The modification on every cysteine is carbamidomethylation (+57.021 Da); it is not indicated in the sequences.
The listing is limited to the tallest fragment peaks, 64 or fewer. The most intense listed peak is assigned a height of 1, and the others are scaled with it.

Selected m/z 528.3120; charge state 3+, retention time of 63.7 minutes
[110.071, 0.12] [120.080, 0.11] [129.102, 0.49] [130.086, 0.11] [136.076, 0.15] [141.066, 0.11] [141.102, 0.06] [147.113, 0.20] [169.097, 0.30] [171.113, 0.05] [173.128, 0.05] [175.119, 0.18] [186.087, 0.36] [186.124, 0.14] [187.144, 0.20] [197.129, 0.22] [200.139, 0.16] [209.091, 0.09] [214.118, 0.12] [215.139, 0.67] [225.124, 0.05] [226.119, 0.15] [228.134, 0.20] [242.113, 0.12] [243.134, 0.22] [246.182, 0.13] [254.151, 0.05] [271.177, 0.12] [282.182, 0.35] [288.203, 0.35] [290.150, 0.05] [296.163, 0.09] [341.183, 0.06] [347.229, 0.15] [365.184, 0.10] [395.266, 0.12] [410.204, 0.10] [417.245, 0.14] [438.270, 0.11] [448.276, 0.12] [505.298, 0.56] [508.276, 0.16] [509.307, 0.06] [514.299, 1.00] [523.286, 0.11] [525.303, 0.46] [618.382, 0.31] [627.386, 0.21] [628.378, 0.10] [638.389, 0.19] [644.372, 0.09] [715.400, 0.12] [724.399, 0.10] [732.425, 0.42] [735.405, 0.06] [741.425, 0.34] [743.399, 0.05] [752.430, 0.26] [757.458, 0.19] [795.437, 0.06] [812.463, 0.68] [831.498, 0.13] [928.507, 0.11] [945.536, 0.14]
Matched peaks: 147.113 (y1), 246.182 (y2), 347.229 (y3), 448.276 (y4), 505.298 (y5), 618.382 (y6), 732.425 (y7), 831.498 (y8), 945.536 (y9), 341.183 (b3), 525.303 (b5), 638.389 (b6), 752.430 (b7), 129.102 (y1-H2O), 130.086 (y1-NH3), 715.400 (y7-NH3), 928.507 (y9-NH3), 226.119 (b2-H2O), 508.276 (b5-NH3), 254.151 (b5-H2O^2), 735.405 (b7-NH3), 417.245 (b8-H2O^2), 282.182 (internal PAI), 395.266 (internal PAII), 509.307 (internal PAIIN)
Best candidate: DKPAIINVNIGTTVK (confident)
Formula: C70H123N19O22
Bond coverage: 11 of 14
Protein: Serine decarboxylase (LOC101262912, A0A3Q7G675)

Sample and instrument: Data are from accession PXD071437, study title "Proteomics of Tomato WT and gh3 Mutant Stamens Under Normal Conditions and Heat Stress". Sample from Solanum lycopersicum. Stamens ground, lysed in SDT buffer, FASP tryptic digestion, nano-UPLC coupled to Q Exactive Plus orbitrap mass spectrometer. The sample: strain: Micro-Tom; material: stamens from 10 mm floral buds. Digestion was done with trypsin.